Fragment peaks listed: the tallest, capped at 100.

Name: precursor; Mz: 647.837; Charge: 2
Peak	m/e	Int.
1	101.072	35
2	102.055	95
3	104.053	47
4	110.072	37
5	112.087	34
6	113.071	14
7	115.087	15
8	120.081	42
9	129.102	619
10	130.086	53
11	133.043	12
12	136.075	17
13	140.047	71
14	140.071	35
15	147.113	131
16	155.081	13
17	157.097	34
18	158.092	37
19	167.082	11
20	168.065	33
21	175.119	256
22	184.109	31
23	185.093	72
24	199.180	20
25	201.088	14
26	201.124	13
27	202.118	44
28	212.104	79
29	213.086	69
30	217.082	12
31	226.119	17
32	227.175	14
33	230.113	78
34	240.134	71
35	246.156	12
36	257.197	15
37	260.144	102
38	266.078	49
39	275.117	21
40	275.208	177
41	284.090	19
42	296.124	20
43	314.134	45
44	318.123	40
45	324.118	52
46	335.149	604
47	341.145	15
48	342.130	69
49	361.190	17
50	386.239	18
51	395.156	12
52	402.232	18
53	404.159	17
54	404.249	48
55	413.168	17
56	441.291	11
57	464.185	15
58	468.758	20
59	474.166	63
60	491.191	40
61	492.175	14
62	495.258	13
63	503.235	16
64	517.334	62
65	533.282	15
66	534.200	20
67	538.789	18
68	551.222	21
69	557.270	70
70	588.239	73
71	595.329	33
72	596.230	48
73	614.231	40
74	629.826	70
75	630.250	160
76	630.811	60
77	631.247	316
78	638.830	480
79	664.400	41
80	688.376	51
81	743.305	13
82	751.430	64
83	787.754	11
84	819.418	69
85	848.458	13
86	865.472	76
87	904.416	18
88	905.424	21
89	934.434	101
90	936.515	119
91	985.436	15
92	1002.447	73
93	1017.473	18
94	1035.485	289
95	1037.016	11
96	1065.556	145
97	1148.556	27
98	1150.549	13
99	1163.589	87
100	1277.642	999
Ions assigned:
* 147.113 = y1
* 275.208 = y2
* 404.249 = y3
* 517.334 = y4
* 664.400 = y5
* 751.430 = y6
* 865.472 = y7
* 936.515 = y8
* 468.758 = y8^2
* 1065.556 = y9
* 533.282 = y9^2
* 230.113 = b2
* 1148.556 = b10
* 129.102 = y1-H2O
* 130.086 = y1-NH3
* 257.197 = y2-H2O
* 386.239 = y3-H2O
* 848.458 = y7-NH3
* 212.104 = b2-H2O
* 213.086 = b2-NH3
* 341.145 = b3-H2O
* 342.130 = b3-NH3
* 413.168 = b4-NH3
* 1002.447 = b9-H2O
* 101.072 = a1
* 202.118 = a2
* 638.830 = prec-H2O^2
* 102.055 = imm E
* 120.081 = imm F
Best candidate: QTEANSFLEKK (prob. 99%)
Calculated mass: 1293.6565 Da
Intensity explained: 36%
Bonds covered: 9 of 10
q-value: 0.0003
Species: Nematostella vectensis
Precursor neutral mass: 1293.659 Da
Residues whose order the peaks leave open: Q1-T2

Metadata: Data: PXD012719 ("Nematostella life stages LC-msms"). The sample originates from Nematostella vectensis. Proteolysis was carried out with trypsin. For these measurements the instrument was Q Exactive. Fragment m/z values are singly charged equivalents where a charge could be assigned, and as recorded otherwise.